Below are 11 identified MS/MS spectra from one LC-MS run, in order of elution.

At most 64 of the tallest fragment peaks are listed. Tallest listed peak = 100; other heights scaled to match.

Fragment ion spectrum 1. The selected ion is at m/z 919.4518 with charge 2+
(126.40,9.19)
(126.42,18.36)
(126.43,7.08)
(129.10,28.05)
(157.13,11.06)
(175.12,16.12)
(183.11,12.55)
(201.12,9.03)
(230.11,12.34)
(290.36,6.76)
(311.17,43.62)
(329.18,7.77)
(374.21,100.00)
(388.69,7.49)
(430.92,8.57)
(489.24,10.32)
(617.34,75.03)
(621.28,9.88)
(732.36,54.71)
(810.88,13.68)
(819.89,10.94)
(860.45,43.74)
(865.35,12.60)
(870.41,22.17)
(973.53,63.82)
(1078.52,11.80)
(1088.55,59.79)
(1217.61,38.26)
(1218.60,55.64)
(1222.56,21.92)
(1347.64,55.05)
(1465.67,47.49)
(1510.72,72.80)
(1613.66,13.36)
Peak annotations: 175.12 [y1], 183.11 [b2-H2O], 201.12 [b2], 230.11 [internal TQ], 311.17 [b3-H2O], 329.18 [b3], 374.21 [y3], 489.24 [y4], 617.34 [y5], 621.28 [b5], 732.36 [y6], 810.88 [y13-NH3²⁺], 860.45 [y7], 865.35 [b7], 973.53 [y8], 1088.55 [y9], 1217.61 [y10]
Top candidate: VTQYEEDIKDKDAQR
Chance of being right: 99%
Lower-ranked matches: none close
Elemental formula: C77H124N22O30
Monoisotopic mass: 1836.8854 Da
Error: +2.0 ppm
Protein's organism: Sordaria macrospora
Order not fixed by the main ion series: V1-T2, Y4-E5, A13-Q14

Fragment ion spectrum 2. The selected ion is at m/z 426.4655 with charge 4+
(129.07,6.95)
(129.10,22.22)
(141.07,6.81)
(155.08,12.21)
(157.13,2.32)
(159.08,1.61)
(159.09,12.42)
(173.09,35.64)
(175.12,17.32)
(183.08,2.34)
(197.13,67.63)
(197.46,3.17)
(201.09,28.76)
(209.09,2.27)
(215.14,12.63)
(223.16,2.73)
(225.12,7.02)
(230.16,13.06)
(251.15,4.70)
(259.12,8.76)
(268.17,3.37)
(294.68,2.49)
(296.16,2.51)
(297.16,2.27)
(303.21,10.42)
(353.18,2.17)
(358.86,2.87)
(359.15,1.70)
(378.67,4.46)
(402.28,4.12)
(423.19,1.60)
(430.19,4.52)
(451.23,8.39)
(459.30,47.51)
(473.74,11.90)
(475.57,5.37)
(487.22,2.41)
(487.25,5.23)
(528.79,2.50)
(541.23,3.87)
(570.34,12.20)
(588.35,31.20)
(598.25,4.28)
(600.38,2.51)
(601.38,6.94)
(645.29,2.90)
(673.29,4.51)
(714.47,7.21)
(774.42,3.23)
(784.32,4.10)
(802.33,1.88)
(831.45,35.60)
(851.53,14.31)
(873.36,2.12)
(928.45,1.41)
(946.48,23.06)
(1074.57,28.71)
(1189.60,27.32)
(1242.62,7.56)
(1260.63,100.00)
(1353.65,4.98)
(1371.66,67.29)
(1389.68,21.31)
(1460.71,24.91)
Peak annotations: 159.09 [immonium W], 173.09 [internal AE-CO], 175.12 [y1], 183.08 [internal AE-H2O], 201.09 [internal AE], 215.14 [a2], 225.12 [b2-H2O], 230.16 [y4²⁺], 294.68 [y5²⁺], 296.16 [b3-H2O], 303.21 [y2], 358.86 [y9³⁺], 402.28 [y3], 430.19 [internal ADKD], 459.30 [y4], 473.74 [y8²⁺], 570.34 [y5-H2O], 588.35 [y5], 774.42 [y6], 831.45 [y7], 946.48 [y8], 1074.57 [y9], 1189.60 [y10], 1242.62 [y11-H2O], 1260.63 [y11], 1371.66 [y12-H2O], 1389.68 [y12], 1460.71 [y13]
Top candidate: ELAEADKDGWEGVKR
Chance of being right: 99%
Lower-ranked matches: none close
Elemental formula: C73H115N21O26
Monoisotopic mass: 1701.8322 Da
Error: +0.4 ppm
Protein's organism: Sordaria macrospora
Order not fixed by the main ion series: E1-L2

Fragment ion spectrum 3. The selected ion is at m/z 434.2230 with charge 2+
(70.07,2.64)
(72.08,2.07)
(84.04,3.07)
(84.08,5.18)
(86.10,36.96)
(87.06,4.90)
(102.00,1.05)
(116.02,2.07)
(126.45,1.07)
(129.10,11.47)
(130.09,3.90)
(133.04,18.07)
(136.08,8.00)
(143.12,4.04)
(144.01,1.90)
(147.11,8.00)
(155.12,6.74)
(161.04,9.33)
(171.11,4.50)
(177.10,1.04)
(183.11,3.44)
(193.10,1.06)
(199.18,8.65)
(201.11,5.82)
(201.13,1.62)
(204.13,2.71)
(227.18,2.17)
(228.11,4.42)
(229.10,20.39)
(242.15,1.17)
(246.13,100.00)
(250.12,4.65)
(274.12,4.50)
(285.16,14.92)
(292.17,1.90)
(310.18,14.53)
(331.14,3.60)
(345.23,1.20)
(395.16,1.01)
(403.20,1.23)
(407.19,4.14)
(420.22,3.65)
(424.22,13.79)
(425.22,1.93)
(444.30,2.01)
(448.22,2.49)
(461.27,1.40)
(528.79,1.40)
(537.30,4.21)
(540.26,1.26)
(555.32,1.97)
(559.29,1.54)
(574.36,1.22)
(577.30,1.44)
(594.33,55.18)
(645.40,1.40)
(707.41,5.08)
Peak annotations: 84.08 [immonium K-NH3], 86.10 [immonium L/I], 87.06 [immonium N], 129.10 [y1-H2O], 130.09 [y1-NH3], 133.04 [a1], 136.08 [immonium Y], 143.12 [internal IG-CO], 147.11 [y1], 171.11 [internal IG], 246.13 [a2], 274.12 [b2], 285.16 [internal GLN], 292.17 [y2-H2O], 310.18 [y2], 331.14 [b3], 407.19 [y3-NH3], 424.22 [y3], 425.22 [precursor-H2O²⁺], 448.22 [internal GLNY], 537.30 [y4], 540.26 [b5-H2O], 577.30 [y5-NH3], 594.33 [y5], 707.41 [y6]
Top candidate: C[Carbamidomethyl]IGLNYK
Chance of being right: 99%
Lower-ranked matches: none close
Elemental formula: C38H62N10O11S
Monoisotopic mass: 866.4320 Da
Error: -0.7 ppm
Protein's organism: Sordaria macrospora
Order not fixed by the main ion series: none

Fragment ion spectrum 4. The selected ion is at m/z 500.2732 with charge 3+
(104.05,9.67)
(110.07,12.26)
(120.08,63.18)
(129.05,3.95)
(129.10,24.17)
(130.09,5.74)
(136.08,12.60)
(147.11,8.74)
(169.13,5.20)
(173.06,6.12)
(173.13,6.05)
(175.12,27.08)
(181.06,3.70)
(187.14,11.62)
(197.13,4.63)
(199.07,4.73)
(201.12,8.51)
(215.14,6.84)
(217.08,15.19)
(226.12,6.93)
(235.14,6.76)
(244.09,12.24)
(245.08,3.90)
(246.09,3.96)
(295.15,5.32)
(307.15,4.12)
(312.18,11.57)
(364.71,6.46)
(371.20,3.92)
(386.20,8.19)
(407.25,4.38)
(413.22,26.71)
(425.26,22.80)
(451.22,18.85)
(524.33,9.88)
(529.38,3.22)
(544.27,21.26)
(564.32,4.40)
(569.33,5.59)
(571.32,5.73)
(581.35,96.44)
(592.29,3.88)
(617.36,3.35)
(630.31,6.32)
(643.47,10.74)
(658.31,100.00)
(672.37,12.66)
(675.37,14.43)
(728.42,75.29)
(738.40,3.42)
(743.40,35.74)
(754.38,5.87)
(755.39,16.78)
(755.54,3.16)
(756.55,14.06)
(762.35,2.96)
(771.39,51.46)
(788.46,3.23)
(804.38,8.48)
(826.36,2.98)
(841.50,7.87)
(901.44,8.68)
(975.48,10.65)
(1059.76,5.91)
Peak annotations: 104.05 [immonium M], 110.07 [immonium H], 120.08 [immonium F], 175.12 [y1], 246.09 [internal MN], 295.15 [y2-NH3], 312.18 [y2], 364.71 [y6²⁺], 386.20 [b6²⁺], 413.22 [b3], 425.26 [y3], 451.22 [b7-NH3²⁺], 524.33 [y4], 544.27 [b4], 564.32 [y5-NH3], 581.35 [y5], 630.31 [a5], 658.31 [b5], 728.42 [y6], 743.40 [a6], 771.39 [b6], 841.50 [y7], 901.44 [b7-NH3], 975.48 [b8]
Top candidate: RQQMNIFGVIHR
Chance of being right: 99%
Lower-ranked matches: none close
Elemental formula: C65H107N23O16S
Monoisotopic mass: 1497.7987 Da
Error: -0.6 ppm
Protein's organism: Sordaria macrospora
Order not fixed by the main ion series: R1-Q3

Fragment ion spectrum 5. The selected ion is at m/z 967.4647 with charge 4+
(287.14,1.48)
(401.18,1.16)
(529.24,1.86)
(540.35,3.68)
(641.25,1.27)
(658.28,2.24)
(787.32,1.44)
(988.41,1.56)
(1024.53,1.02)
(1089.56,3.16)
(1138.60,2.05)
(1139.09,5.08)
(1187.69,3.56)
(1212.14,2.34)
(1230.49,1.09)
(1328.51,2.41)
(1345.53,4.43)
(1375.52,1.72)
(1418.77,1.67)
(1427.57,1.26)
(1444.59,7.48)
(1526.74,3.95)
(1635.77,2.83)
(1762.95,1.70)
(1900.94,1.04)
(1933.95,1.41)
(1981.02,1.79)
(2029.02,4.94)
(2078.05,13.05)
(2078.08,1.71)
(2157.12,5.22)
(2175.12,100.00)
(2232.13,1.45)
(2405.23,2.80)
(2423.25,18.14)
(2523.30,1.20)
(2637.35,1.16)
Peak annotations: 287.14 [b3], 401.18 [b4], 529.24 [b5], 540.35 [y5], 641.25 [b6-NH3], 658.28 [b6], 988.41 [b9], 1138.60 [y23²⁺], 1187.69 [y11], 1328.51 [b12-NH3], 1345.53 [b12], 1418.77 [y14], 1427.57 [b13-NH3], 1444.59 [b13], 1762.95 [y18], 1981.02 [y20], 2078.08 [y21], 2157.12 [y22-H2O], 2175.12 [y22], 2405.23 [y24-H2O], 2423.25 [y24]
Top candidate: SQANQESDQDQNVFTPPSMSSGLSGSPPARPEPPAKK
Chance of being right: 90%
Lower-ranked matches: none close
Elemental formula: C162H256N48O60S
Monoisotopic mass: 3865.8177 Da
Error: +3.1 ppm
Protein's organism: Sordaria macrospora
Order not fixed by the main ion series: S1-A3, S7-Q9, D10-N12, S18-M19, S20-L23, S24-S26, P27-E32, P33-K37

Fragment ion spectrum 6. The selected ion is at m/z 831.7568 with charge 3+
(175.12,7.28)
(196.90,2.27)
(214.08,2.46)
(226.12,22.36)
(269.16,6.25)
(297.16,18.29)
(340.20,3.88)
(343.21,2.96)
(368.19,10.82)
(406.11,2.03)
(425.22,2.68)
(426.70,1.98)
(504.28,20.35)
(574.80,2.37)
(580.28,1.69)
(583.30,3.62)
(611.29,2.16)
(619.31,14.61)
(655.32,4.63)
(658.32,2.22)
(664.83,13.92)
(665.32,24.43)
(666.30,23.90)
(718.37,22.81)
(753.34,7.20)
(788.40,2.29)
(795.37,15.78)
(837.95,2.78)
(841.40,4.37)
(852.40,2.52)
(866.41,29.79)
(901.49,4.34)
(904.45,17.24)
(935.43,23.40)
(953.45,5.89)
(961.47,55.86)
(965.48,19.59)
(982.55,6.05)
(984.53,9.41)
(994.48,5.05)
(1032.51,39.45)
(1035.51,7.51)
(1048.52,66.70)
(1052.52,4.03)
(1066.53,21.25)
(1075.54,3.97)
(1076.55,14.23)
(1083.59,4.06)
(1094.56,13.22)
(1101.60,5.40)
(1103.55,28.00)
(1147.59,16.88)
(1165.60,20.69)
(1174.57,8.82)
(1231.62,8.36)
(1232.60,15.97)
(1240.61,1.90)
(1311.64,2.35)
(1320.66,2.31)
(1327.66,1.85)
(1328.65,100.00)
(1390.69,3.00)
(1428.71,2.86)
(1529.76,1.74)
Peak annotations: 175.12 [y1], 226.12 [internal PGA], 297.16 [internal PGAA], 368.19 [internal PGAAA], 425.22 [internal PGAAAG], 504.28 [y4], 574.80 [b11-NH3²⁺], 583.30 [b11²⁺], 619.31 [y5], 658.32 [b6], 664.83 [y13²⁺], 718.37 [y6], 795.37 [b7], 866.41 [b8], 901.49 [b9-CH4SO], 904.45 [y7], 961.47 [y8], 965.48 [b9], 1032.51 [y9], 1048.52 [b10-H2O], 1066.53 [b10], 1101.60 [b11-CH4SO], 1103.55 [y10], 1147.59 [b11-H2O], 1165.60 [b11], 1174.57 [y11], 1231.62 [y12], 1311.64 [y13-NH3], 1328.65 [y13], 1390.69 [b14]
Top candidate: IPM[Oxidation]NSVHAVTVPGAAAGWVDTVER
Chance of being right: 99%
Lower-ranked matches: none close
Elemental formula: C109H173N31O34S
Monoisotopic mass: 2492.2482 Da
Error: +0.2 ppm
Protein's organism: Sordaria macrospora
Order not fixed by the main ion series: I1-V6, T21-E23

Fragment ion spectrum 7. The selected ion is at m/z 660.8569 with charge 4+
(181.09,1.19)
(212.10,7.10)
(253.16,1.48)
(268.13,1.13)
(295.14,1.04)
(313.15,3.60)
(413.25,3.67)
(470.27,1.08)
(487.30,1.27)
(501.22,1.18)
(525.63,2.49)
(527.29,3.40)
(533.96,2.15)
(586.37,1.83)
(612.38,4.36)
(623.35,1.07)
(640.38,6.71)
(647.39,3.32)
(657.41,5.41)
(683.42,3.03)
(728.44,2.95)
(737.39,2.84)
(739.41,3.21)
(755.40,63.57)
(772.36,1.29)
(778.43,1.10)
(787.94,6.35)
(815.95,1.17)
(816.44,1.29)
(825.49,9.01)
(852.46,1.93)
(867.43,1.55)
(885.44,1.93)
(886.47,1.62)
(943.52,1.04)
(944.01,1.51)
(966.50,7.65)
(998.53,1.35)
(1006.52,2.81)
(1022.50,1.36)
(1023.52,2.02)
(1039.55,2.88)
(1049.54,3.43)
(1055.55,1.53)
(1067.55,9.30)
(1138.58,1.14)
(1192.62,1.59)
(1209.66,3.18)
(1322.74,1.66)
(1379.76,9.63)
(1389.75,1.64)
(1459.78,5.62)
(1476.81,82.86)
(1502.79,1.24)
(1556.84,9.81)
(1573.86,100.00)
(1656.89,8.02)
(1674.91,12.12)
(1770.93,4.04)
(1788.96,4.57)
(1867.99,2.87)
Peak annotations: 212.10 [internal PN], 253.16 [b2-NH3], 295.14 [internal PNT-H2O], 313.15 [internal PNT], 470.27 [b4], 527.29 [b5], 612.38 [a6], 623.35 [b6-NH3], 640.38 [b6], 647.39 [y5], 737.39 [b7-H2O], 755.40 [b7], 852.46 [b8], 886.47 [y15-NH3²⁺], 966.50 [b9], 1039.55 [a10], 1049.54 [b10-H2O], 1067.55 [b10], 1192.62 [y9-NH3], 1209.66 [y9], 1322.74 [y10], 1379.76 [y11], 1459.78 [y12-NH3], 1476.81 [y12], 1556.84 [y13-NH3], 1573.86 [y13], 1656.89 [y14-H2O], 1674.91 [y14], 1770.93 [y15-H2O], 1788.96 [y15], 1867.99 [y16-H2O]
Top candidate: LREAGLDPNTPPGLFQMRPLVYR
Chance of being right: 99%
Lower-ranked matches: none close
Elemental formula: C119H190N34O32S
Monoisotopic mass: 2639.4006 Da
Error: -0.8 ppm
Protein's organism: Sordaria macrospora
Order not fixed by the main ion series: L1-A4, F15-R18, P19-R23
Probable second peptide in the scan: SFLEHASLLGTPAAVQIAR, 3+, precursor 661.03. Ions: 487.30 [y4], 586.37 [y5], 657.41 [y6], 728.44 [y7], 772.36 [b7], 825.49 [y8], 885.44 [b8], 998.53 [b9], 1055.55 [b10]

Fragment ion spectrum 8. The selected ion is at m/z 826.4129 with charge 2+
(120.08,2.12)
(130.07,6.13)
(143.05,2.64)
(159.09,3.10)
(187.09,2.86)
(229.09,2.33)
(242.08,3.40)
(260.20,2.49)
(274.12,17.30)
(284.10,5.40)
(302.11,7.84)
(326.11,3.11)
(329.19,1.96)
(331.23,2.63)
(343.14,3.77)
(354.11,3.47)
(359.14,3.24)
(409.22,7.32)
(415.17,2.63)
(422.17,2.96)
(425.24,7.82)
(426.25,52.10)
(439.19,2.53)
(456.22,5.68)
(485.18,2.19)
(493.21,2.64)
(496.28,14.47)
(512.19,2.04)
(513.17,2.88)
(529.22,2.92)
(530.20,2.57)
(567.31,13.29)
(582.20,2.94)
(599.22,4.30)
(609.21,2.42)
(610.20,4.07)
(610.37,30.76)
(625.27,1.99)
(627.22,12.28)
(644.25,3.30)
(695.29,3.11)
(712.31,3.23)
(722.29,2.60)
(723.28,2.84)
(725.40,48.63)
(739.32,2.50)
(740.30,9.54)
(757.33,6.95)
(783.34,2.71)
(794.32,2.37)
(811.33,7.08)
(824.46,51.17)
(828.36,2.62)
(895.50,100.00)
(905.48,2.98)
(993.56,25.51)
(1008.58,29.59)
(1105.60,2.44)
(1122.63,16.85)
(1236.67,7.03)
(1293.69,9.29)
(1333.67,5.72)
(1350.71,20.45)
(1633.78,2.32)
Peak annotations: 159.09 [immonium W], 229.09 [internal NN], 274.12 [a2], 284.10 [b2-H2O], 302.11 [b2], 329.19 [y3], 343.14 [internal GGNN], 359.14 [b3], 409.22 [y4-NH3], 415.17 [internal WGGN], 426.25 [y4], 496.28 [y10-NH3²⁺], 512.19 [b5-H2O], 513.17 [b5-NH3], 530.20 [b5], 610.37 [y6], 627.22 [b6-NH3], 644.25 [b6], 725.40 [y7], 739.32 [b7-H2O], 740.30 [b7-NH3], 757.33 [b7], 811.33 [b8-NH3], 824.46 [y8], 828.36 [b8], 895.50 [y9], 1008.58 [y10], 1105.60 [y11-NH3], 1122.63 [y11], 1236.67 [y12], 1293.69 [y13], 1333.67 [y14-NH3], 1350.71 [y14]
Top candidate: DWGGNNLAVDLAPGPR
Chance of being right: 99%
Lower-ranked matches: none close
Elemental formula: C72H110N22O23
Monoisotopic mass: 1650.8114 Da
Error: -0.1 ppm
Protein's organism: Sordaria macrospora
Order not fixed by the main ion series: D1-W2, L11-A12, G14-R16

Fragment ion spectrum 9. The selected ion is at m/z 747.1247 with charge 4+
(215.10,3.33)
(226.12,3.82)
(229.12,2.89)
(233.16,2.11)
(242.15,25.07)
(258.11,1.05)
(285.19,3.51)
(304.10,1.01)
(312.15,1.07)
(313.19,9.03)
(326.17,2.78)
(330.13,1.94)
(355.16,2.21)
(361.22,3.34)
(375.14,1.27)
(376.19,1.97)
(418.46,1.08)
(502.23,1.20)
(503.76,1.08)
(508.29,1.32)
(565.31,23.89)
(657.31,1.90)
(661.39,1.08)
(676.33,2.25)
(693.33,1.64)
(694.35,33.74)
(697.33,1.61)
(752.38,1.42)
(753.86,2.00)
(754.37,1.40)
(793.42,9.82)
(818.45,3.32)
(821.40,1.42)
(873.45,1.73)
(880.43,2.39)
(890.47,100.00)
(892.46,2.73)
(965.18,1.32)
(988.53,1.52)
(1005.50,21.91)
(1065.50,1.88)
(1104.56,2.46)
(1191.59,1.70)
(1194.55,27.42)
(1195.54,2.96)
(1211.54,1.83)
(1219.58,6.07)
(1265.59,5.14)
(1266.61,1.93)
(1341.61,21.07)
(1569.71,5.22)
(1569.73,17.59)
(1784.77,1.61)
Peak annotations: 226.12 [internal PQ], 229.12 [internal ID], 242.15 [b3], 258.11 [internal QE], 285.19 [a4], 312.15 [internal VDP], 313.19 [b4], 326.17 [internal PVE], 330.13 [internal DVD], 355.16 [internal PQE], 361.22 [y3], 376.19 [internal FID], 502.23 [internal PQEF], 508.29 [y4], 565.31 [y5], 676.33 [y6-H2O], 694.35 [y6], 753.86 [b15²⁺], 793.42 [y7], 873.45 [y8-NH3], 890.47 [y8], 1005.50 [y9], 1104.56 [y10], 1219.58 [y11]
Top candidate: GAIAPQEFLHQGGAEFIDVDPVEGFSVR
Chance of being right: 90%
Lower-ranked matches: none close
Elemental formula: C135H201N35O42
Monoisotopic mass: 2984.4668 Da
Error: +1.0 ppm
Protein's organism: Sordaria macrospora
Order not fixed by the main ion series: G1-I3, P5-E15, F16-I17, S26-R28

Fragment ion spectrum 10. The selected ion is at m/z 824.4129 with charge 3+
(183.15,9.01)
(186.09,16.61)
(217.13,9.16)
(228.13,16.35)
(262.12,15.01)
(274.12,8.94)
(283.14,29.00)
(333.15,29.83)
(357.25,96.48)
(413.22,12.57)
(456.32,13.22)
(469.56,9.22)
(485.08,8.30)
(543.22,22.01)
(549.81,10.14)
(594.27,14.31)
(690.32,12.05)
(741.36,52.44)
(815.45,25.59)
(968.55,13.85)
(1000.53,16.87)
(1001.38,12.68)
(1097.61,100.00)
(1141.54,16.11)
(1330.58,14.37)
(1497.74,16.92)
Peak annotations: 186.09 [b2], 262.12 [internal FN], 283.14 [internal PGQ], 333.15 [b3], 357.25 [y3], 456.32 [y4], 543.22 [internal PGQME], 594.27 [b5], 690.32 [b6-NH3], 815.45 [y7], 1097.61 [y10]
Top candidate: NAFNFLSSFTGSTPGQMEVVPLK
Chance of being right: 90%
Lower-ranked matches: none close
Elemental formula: C112H171N27O34S
Monoisotopic mass: 2470.2202 Da
Error: -1.4 ppm
Protein's organism: Sordaria macrospora
Order not fixed by the main ion series: N1-A2, N4-F5, L6-T13, P14-Q16, M17-V19, P21-K23

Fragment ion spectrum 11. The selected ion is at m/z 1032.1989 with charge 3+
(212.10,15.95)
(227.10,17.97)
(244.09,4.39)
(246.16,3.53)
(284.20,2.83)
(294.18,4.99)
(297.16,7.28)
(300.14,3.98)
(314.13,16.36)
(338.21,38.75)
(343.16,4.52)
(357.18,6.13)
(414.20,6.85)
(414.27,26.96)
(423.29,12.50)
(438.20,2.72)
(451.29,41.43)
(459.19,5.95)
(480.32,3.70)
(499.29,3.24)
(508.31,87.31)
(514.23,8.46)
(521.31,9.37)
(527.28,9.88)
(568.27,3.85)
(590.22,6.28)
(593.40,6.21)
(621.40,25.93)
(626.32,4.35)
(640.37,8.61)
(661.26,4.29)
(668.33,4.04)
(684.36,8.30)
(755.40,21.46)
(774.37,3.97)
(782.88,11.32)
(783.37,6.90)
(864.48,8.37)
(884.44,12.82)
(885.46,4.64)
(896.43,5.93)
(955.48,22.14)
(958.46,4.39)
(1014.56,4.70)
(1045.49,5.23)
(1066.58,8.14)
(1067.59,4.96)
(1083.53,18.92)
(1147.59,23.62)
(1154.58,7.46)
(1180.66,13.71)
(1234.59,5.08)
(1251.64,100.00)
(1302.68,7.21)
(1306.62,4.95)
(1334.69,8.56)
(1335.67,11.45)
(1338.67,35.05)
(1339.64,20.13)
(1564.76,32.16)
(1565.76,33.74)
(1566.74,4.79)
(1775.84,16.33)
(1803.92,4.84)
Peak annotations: 212.10 [internal PN], 227.10 [internal PE], 244.09 [internal QD], 294.18 [y2], 297.16 [internal PAQ], 314.13 [internal PES], 338.21 [b3], 343.16 [internal LND], 357.18 [internal IQD], 414.20 [internal GIQD], 423.29 [a4], 451.29 [b4], 480.32 [a5], 508.31 [b5], 521.31 [y4], 568.27 [internal PAQAEA], 593.40 [a6], 621.40 [b6], 626.32 [y11²⁺], 684.36 [y5], 755.40 [y6], 774.37 [y14-NH3²⁺], 782.88 [y14²⁺], 864.48 [b8], 884.44 [y7], 955.48 [y8], 1083.53 [y9], 1154.58 [y10], 1234.59 [y11-NH3], 1251.64 [y11], 1302.68 [b12-NH3], 1338.67 [y12], 1564.76 [y14], 1565.76 [y14 M+1], 1775.84 [y16]
Top candidate: [Gln->pyro-Glu]-QILLGIQDLLNDPNPESPAQAEAYNLFK
Chance of being right: 99%
Lower-ranked matches: none close
Elemental formula: C140H216N34O45
Monoisotopic mass: 3093.5659 Da
Error: +2.9 ppm
Protein's organism: Sordaria macrospora
Order not fixed by the main ion series: Q1-L3, Q7-D8, L9-D12, P13-N14, P15-E16, N25-L26, F27-K28

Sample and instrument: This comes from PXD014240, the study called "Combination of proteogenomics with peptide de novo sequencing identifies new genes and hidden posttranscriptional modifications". In terms of species, the sample is from Sordaria macrospora. Experimental condition: strain: R19027 (wild type); genotype: wild type; genome: PRJNA391581; material: mycelium; time: 7 days; medium: BMM liquid medium; method: trypsin digestion, pH 8. The proteins underwent trypsin digestion.